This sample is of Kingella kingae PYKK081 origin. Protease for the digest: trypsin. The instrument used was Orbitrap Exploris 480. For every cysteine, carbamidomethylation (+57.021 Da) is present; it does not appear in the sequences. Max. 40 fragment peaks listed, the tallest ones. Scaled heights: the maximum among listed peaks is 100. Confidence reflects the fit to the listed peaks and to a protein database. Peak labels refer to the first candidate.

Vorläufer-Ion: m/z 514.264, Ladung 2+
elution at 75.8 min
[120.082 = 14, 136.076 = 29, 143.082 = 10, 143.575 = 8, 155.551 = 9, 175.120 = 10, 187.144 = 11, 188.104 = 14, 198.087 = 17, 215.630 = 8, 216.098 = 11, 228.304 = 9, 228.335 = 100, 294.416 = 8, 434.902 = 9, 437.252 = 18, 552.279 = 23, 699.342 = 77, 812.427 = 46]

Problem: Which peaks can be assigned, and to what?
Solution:
- y_1 +R, 175.120
- y_3 +YV, 437.252
- y_4 +D, 552.279
- y_5 +F, 699.342
- y_6 +L, 812.427
- b_2 +NT, 216.098
- b_2-H2O, 198.087
- a_2, 188.104
- Imm-F, 120.082
- Imm-Y, 136.076

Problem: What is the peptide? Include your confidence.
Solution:
1. NTLFDYVR (99%)

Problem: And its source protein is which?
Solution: Transferrin-binding protein 1 (tbp1, A0AAX2J1Y2), residues 412 to 419.